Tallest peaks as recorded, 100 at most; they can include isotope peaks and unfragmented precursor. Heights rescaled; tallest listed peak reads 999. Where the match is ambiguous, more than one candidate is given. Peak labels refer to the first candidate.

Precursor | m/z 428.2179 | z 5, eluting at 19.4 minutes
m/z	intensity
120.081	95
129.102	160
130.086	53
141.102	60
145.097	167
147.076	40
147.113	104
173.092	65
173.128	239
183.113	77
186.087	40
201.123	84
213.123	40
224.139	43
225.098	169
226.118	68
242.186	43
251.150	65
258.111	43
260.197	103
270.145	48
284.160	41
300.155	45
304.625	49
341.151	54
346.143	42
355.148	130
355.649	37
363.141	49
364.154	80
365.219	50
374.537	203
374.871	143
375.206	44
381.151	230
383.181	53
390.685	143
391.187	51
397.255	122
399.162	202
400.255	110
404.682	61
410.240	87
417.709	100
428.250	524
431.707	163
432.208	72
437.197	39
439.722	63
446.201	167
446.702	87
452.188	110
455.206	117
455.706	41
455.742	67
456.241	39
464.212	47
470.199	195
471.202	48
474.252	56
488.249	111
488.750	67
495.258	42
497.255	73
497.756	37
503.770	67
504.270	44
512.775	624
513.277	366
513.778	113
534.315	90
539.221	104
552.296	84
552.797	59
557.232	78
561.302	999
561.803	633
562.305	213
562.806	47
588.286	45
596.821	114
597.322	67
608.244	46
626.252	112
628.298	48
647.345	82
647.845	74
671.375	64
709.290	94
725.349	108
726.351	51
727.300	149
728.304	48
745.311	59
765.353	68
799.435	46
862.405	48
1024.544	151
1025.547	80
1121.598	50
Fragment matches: y1 147.11, y2 260.20, y3 397.26, y4 534.32, y5 671.38, y6 799.44, y8 1024.54, y8++ 512.78, y9 1121.60, y9++ 561.30, y9+++ 374.54, y10++ 596.82, y11++ 647.35, b2 225.10, b4 399.16, b5 470.20, b6 557.23, b8 745.31, y1-H2O 129.10, y1-NH3 130.09, y2-H2O 242.19, b4-H2O 381.15, b5-H2O 452.19, b6-H2O 539.22, b7-H2O 626.25, b8-H2O 727.30, b8-H2O++ 364.15, b10-H2O++ 464.21, internal TA-CO 145.10, internal TA 173.09, internal TV-CO 173.13, internal TV-H2O 183.11, internal TV 201.12, internal PQ 226.12, internal HL 251.15, internal TAP 270.15, internal PPQQH 588.29, internal PQQHH 628.30, internal PPQQHH 725.35, internal PQQHHH 765.35, y9+++ isotope 374.87, y9+++ 2nd isotope 375.21, b5 isotope 471.20, y8++ isotope 513.28, y8++ 2nd isotope 513.78, y9++ isotope 561.80, y9++ 2nd isotope 562.31, y9++ 3rd isotope 562.81, y10++ isotope 597.32, y11++ isotope 647.85, internal PPQQHH isotope 726.35, b8-H2O isotope 728.30, y8 isotope 1025.55
ID: HSSSASSTVTAPPQQHHHLK [confident, 99%]
Mods: none | Molecular formula: C90H141N31O30 | Cleavages seen: 15 of 19 | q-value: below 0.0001 | Neutral mass: 2136.053 Da | Order not fixed by the main ion series: H1-S2, S7-T8, P13-Q14

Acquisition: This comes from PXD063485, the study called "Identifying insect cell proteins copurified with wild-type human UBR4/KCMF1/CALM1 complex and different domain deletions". Sample organism: Trichoplusia ni. Conditions of this sample: strain: High Five cells; material: purified recombinant human UBR4/KCMF1/CALM1 complex with copurified insect proteins; extract: HisTrap affinity and size-exclusion purification. For digestion, trypsin was used. Instrument = Orbitrap Exploris 480; fragmentation = HCD.